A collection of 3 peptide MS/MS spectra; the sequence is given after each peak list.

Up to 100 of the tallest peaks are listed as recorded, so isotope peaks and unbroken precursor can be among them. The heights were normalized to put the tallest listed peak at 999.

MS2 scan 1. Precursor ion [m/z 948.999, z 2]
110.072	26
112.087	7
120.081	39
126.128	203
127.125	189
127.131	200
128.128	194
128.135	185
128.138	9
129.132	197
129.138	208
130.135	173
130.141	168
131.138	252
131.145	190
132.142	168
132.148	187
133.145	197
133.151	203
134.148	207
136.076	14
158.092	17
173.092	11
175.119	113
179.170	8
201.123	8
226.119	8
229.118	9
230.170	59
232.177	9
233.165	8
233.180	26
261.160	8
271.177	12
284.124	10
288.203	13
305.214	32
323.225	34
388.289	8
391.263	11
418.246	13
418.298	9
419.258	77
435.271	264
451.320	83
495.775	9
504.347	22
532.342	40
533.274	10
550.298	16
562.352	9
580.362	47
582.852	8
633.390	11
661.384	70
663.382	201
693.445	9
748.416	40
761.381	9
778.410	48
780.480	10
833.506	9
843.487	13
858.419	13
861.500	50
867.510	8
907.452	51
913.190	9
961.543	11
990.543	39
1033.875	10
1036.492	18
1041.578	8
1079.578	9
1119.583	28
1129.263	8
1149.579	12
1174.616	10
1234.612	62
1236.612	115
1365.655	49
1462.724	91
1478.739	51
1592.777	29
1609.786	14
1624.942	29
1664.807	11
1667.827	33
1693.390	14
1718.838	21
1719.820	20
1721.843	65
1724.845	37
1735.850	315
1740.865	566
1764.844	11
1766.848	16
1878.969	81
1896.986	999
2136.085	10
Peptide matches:
- [+304.2071]-NLESLEEDLDFLR (prob. 99%)
Backbone bonds with an ion: 12 of 12; Species: Python bivittatus
Assigned peaks: 1896.986 -> prec; 435.271 -> y3; 131.138 -> tag reporter; 129.138 -> tag reporter; 134.148 -> tag reporter; 133.151 -> tag reporter; 126.128 -> tag reporter; 663.382 -> y5; 127.131 -> tag reporter; 133.145 -> tag reporter; 129.132 -> tag reporter; 128.128 -> tag reporter; 131.145 -> tag reporter; 127.125 -> tag reporter; 132.148 -> tag reporter; 128.135 -> tag reporter; 130.135 -> tag reporter; 132.142 -> tag reporter; 130.141 -> tag reporter; 1236.612 -> y10; 175.119 -> y1; 1462.724 -> b10; 419.258 -> b1; 661.384 -> b3; 1234.612 -> b8; 907.452 -> y7; 1478.739 -> y12; 861.500 -> b5; 1365.655 -> y11; 778.410 -> y6; 532.342 -> b2; 748.416 -> b4; 990.543 -> b6; 120.081 -> Imm-F; 305.214 -> whole tag; 1592.777 -> b11-NH3; 1119.583 -> b7; 504.347 -> a2; 1036.492 -> y8; 158.092 -> y1-NH3; 550.298 -> y4; 1609.786 -> b11; 418.246 -> y3-NH3; 288.203 -> y2; 843.487 -> b5-H2O; 271.177 -> y2-NH3; 1149.579 -> y9; 633.390 -> a3; 391.263 -> a1; 533.274 -> y4-NH3; 128.138 -> tag reporter; 761.381 -> y6-NH3; 833.506 -> a5; 112.087 -> Imm-R-NH3

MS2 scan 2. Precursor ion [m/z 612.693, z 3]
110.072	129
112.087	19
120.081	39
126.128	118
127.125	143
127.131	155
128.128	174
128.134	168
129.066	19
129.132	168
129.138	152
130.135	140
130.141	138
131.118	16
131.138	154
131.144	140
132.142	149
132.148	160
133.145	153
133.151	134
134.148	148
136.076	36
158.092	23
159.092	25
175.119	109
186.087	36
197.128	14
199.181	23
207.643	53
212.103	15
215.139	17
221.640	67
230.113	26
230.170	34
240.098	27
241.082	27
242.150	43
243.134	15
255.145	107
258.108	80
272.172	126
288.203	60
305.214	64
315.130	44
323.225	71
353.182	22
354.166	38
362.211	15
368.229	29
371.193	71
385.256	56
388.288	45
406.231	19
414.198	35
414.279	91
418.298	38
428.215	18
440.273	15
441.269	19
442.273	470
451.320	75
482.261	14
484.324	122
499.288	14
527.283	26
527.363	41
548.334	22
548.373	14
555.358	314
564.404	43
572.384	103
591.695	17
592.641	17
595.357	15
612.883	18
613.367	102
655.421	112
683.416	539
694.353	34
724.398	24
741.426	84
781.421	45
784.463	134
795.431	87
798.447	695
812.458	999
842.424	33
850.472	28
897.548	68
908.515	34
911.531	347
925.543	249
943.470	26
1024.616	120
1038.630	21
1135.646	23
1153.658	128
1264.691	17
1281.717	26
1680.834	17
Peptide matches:
- [+304.2071]-HLQELIGQEVLPR (prob. 99%)
Backbone bonds with an ion: 11 of 12; Species: Python bivittatus
Assigned peaks: 812.458 -> b4; 798.447 -> y7; 683.416 -> b3; 442.273 -> b1; 911.531 -> y8; 555.358 -> b2; 925.543 -> b5; 128.128 -> tag reporter; 128.134 -> tag reporter; 129.132 -> tag reporter; 132.148 -> tag reporter; 127.131 -> tag reporter; 131.138 -> tag reporter; 133.145 -> tag reporter; 129.138 -> tag reporter; 132.142 -> tag reporter; 134.148 -> tag reporter; 127.125 -> tag reporter; 130.135 -> tag reporter; 131.144 -> tag reporter; 130.141 -> tag reporter; 784.463 -> a4; 133.151 -> tag reporter; 110.072 -> Imm-H; 1153.658 -> y10; 272.172 -> y2; 484.324 -> y4; 1024.616 -> y9; 126.128 -> tag reporter; 655.421 -> a3; 175.119 -> y1; 255.145 -> y2-NH3; 414.279 -> a1; 795.431 -> b4-NH3; 741.426 -> y6; 258.108 -> int(QE); 371.193 -> int(LQE); 897.548 -> a5; 221.640 -> b1^2+; 305.214 -> whole tag; 385.256 -> y3; 781.421 -> y7-NH3; 315.130 -> int(GQE); 242.150 -> int(LQ); 527.363 -> a2; 186.087 -> int(GQ); 414.198 -> int(GQEV); 908.515 -> b5-NH3; 368.229 -> y3-NH3; 240.098 -> int(QE-H2O); 1281.717 -> y11; 230.113 -> int(QE-CO); 724.398 -> y6-NH3; 1135.646 -> y10-H2O; 158.092 -> y1-NH3; 353.182 -> int(LQE-H2O); 1038.630 -> b6; 112.087 -> Imm-R-NH3; 428.215 -> int(IGQE); 1264.691 -> y11-NH3; 215.139 -> int(EL-CO); 243.134 -> int(EL); 362.211 -> y6-H2O^2+; 595.357 -> y5-H2O

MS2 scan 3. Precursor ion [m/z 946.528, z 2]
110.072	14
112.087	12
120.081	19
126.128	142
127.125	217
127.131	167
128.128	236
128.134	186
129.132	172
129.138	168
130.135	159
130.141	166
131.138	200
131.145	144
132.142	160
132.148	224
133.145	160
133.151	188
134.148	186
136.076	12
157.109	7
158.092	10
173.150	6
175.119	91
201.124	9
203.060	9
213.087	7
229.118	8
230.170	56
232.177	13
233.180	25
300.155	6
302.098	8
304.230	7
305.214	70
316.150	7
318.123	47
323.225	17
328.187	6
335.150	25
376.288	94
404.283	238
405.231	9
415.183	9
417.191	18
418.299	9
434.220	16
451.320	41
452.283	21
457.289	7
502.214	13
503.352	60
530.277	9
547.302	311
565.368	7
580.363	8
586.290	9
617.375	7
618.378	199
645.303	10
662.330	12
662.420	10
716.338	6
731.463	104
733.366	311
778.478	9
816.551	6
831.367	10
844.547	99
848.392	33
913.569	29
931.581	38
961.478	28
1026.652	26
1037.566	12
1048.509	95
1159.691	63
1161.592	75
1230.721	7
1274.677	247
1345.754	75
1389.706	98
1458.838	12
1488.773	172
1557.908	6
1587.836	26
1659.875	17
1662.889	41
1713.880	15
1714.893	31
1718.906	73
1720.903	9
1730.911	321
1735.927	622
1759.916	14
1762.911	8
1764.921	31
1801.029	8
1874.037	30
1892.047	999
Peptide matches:
- [+304.2071]-VVDLLSLDADLVC[+57.0215]R (prob. 99%)
Backbone bonds with an ion: 13 of 13; Species: Python bivittatus
Assigned peaks: 1892.047 -> prec; 733.366 -> y6; 547.302 -> y4; 1274.677 -> y11; 404.283 -> b1; 128.128 -> tag reporter; 132.148 -> tag reporter; 127.125 -> tag reporter; 131.138 -> tag reporter; 618.378 -> b3; 133.151 -> tag reporter; 128.134 -> tag reporter; 134.148 -> tag reporter; 1488.773 -> y13; 129.132 -> tag reporter; 129.138 -> tag reporter; 127.131 -> tag reporter; 130.141 -> tag reporter; 132.142 -> tag reporter; 133.145 -> tag reporter; 130.135 -> tag reporter; 131.145 -> tag reporter; 126.128 -> tag reporter; 731.463 -> b4; 844.547 -> b5; 1389.706 -> y12; 1048.509 -> y9; 376.288 -> a1; 175.119 -> y1; 1161.592 -> y10; 1345.754 -> b10; 305.214 -> whole tag; 1159.691 -> b8; 503.352 -> b2; 318.123 -> y2-NH3; 931.581 -> b6; 848.392 -> y7; 913.569 -> b6-H2O; 961.478 -> y8; 1026.652 -> b7-H2O; 335.150 -> y2; 417.191 -> y3-NH3; 434.220 -> y3; 662.330 -> y5; 1458.838 -> b11; 112.087 -> Imm-R-NH3; 645.303 -> y5-NH3; 158.092 -> y1-NH3; 831.367 -> y7-NH3; 415.183 -> int(LDAD); 530.277 -> y4-NH3; 201.124 -> int(LS); 229.118 -> int(DL); 302.098 -> int(DAD); 1230.721 -> b9; 316.150 -> int(SLD); 157.109 -> y1-H2O; 300.155 -> int(LDA); 328.187 -> int(VDL); 1557.908 -> b12; 816.551 -> a5; 716.338 -> y6-NH3

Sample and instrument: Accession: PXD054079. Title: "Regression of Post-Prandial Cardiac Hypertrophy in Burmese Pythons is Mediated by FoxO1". The origin of the sample is Python bivittatus. Proteolysis: trypsin. The instrument used was Q Exactive HF-X. Charge deconvolution was applied to those fragments whose charge was readable.